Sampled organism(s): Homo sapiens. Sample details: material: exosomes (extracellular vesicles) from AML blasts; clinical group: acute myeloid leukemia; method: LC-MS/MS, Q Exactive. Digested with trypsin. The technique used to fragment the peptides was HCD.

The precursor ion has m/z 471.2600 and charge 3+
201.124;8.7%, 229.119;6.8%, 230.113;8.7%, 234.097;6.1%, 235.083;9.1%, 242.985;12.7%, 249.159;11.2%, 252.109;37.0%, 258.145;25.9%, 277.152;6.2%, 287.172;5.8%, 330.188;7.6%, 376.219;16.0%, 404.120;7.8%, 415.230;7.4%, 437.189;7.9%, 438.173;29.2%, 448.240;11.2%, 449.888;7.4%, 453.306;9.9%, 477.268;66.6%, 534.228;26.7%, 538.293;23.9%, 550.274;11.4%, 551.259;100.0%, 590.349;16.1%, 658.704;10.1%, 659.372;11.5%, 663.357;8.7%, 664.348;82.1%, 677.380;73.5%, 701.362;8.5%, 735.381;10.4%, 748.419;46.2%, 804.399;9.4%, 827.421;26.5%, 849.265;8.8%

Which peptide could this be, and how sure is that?
NHN[Deamidated]ALLASLTTQK 98%

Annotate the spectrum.
b5+ 551.26, b6+ 664.35, y6+ 677.38, y4+ 477.27, y7+ 748.42, b2+ 252.11, b4+ 438.17, b5-NH3+ 534.23, y2-NH3+ 258.15, y5+ 590.35, y3+ 376.22, y6-H2O+ 659.37, b7+ 735.38, b8-H2O+ 804.40, b2-NH3+ 235.08, internal SL 201.12, internal TQ 230.11, y6-H2O++ 330.19, b2-H2O+ 234.10